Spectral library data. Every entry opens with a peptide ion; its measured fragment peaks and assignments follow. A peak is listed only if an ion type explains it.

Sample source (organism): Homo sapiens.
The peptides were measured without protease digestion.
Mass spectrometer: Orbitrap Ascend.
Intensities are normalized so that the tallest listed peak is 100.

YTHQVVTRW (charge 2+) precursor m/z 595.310
110.0714	10	imm H
136.0757	14	imm Y
159.0919	2	imm W
205.0976	2	y1
237.1233	4	a2
239.1137	4	internal-TH
384.1657	5	b3-H2O
402.1773	8	b3
462.2459	4	y3
530.2355	10	b4
561.3146	15	y4
629.3051	3	b5
660.3831	30	y5
771.4138	3	y6-NH3
788.4420	43	y6
925.4999	96	y7
985.5243	13	b8
1026.5490	15	y8
1189.6133	100	p
Certainty: secure

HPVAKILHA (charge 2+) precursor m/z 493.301
110.0713	33	imm H
169.1336	9	internal-PV-CO
197.1292	3	internal-PV
200.1394	3	internal-AK
209.1038	3	y2-H2O
227.1141	18	y2
235.1191	19	b2
316.1772	10	b3-H2O
340.1992	2	y3
396.2603	3	internal-PVAK
453.2819	3	y4
509.3449	3	internal-PVAKI
581.3784	2	y5
622.4298	8	internal-PVAKIL
628.3916	3	b6-H2O
646.4101	2	b6
652.4147	14	y6
731.4953	3	a7
741.4780	5	b7-H2O
751.4803	13	y7
759.4901	29	b7
848.5367	100	y8
878.5370	37	b8-H2O
896.5474	25	b8
985.5948	66	p
Certainty: secure